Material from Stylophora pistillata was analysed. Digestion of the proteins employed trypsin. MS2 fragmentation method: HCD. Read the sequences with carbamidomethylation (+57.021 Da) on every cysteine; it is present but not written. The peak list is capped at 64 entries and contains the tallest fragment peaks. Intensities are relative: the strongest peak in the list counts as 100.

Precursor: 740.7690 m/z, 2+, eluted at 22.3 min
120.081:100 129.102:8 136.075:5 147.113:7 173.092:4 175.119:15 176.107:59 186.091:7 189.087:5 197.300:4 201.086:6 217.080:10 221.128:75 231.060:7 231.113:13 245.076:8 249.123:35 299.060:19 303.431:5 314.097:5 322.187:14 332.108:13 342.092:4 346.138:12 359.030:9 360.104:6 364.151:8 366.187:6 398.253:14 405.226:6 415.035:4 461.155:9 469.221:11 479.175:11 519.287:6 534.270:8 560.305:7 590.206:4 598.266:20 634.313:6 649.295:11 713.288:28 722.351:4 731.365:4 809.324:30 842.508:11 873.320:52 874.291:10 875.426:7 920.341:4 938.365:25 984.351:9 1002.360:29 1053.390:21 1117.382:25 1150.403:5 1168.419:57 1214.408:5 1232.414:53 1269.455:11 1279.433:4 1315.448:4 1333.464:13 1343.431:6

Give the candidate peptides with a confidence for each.
#1 FTDDECDEM(+15.99)FR | near certain

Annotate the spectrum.
m/z 120.08: imm(F)
m/z 175.12: y1
m/z 189.09: int TD-CO
m/z 217.08: int TD
m/z 221.13: a2
m/z 231.06: int DD
m/z 231.11: b2-H2O
m/z 245.08: int DE
m/z 249.12: b2
m/z 314.10: int TDD-H2O
m/z 322.19: y2
m/z 332.11: int TDD
m/z 342.09: int DDE-H2O
m/z 346.14: b3-H2O
m/z 360.10: int DDE
m/z 364.15: b3
m/z 405.23: y3-CH4SO
m/z 469.22: y3
m/z 479.18: b4
m/z 590.21: b5-H2O
m/z 598.27: y4
m/z 649.30: y5-CH4SO
m/z 713.29: y5
m/z 809.32: y6-CH4SO
m/z 873.32: y6
m/z 938.37: y7-CH4SO
m/z 984.35: y7-H2O
m/z 1002.36: y7
m/z 1053.39: y8-CH4SO
m/z 1117.38: y8
m/z 1168.42: y9-CH4SO
m/z 1214.41: y9-H2O
m/z 1232.41: y9
m/z 1315.45: y10-H2O
m/z 1333.46: y10

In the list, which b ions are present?
b2, b3 and b4.

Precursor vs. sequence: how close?
Computed m/z 740.7714, giving -3.2 ppm error.